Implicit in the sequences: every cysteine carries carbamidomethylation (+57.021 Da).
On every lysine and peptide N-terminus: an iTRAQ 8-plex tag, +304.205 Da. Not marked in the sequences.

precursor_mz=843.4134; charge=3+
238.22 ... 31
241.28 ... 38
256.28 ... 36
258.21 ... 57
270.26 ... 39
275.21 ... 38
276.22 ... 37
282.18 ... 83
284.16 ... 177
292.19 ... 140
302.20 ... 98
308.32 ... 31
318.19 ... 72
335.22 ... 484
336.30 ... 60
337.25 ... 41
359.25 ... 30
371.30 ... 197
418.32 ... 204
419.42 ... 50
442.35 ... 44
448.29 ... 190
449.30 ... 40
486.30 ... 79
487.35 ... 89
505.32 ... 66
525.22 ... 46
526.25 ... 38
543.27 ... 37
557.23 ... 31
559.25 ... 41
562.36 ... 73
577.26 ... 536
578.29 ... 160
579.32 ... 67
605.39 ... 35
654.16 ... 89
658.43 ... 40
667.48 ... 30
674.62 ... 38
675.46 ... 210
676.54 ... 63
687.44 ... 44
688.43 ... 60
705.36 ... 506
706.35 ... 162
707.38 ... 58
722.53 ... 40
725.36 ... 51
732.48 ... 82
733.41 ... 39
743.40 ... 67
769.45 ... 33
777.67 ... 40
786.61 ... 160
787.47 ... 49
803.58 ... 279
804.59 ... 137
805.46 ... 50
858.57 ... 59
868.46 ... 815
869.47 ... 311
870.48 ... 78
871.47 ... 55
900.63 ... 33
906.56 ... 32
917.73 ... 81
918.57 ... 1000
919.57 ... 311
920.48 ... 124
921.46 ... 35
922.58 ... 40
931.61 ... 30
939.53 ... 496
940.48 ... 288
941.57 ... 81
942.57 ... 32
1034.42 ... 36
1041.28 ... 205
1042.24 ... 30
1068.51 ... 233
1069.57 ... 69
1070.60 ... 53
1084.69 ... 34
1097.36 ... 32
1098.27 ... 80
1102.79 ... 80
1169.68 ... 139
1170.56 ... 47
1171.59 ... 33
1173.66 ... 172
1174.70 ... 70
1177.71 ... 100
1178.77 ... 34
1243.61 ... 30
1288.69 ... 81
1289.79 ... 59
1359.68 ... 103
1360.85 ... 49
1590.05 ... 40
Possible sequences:
#1 LSGLGADPSADATEAYQELCR 0.99
Modified residues: only the fixed ones
Formula: C99[13C]7H170N29[15N]O39S
Share of listed intensity explained: 72%
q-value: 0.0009
Neutral mass: 2527.218 Da
Peak labels:
m/z 918.57: b7
m/z 868.46: y6
m/z 577.26: y4
m/z 705.36: y5
m/z 939.53: y7
m/z 335.22: y2
m/z 919.57: b7 isotope
m/z 869.47: y6 isotope
m/z 940.48: y7 isotope
m/z 803.58: b6
m/z 1068.51: y8
m/z 675.46: b4
m/z 1041.28: b18^2
m/z 418.32: b1
m/z 448.29: y3
m/z 1173.66: b10
m/z 706.35: y5 isotope
m/z 786.61: b14-18^2
m/z 578.29: y4 isotope
m/z 1169.68: y9
m/z 804.59: b6 isotope
m/z 1359.68: b12
m/z 1177.71: b20^2
m/z 487.35: b2-18
m/z 732.48: b5
m/z 1288.69: b11
m/z 1102.79: b9
m/z 562.36: b3
m/z 318.19: y2-17
m/z 1174.70: b10 isotope
m/z 1069.57: y8 isotope
m/z 505.32: b2
m/z 676.54: b4 isotope
m/z 1289.79: b11 isotope
m/z 419.42: b1 isotope
m/z 1360.85: b12 isotope
m/z 1170.56: y9 isotope
m/z 687.44: y5-18
m/z 449.30: y3 isotope
m/z 733.41: b5 isotope
m/z 1084.69: b9-18
m/z 900.63: b7-18

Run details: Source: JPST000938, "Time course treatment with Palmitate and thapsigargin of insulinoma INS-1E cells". The sample material stems from Rattus rattus. The sample: material: INS-1E insulinoma cells; strain: INS-1E. Digest: trypsin. The instrument was LTQ Orbitrap Velos, and the fragmentation method was CID. Expect fragment mass errors of up to 0.5 m/z.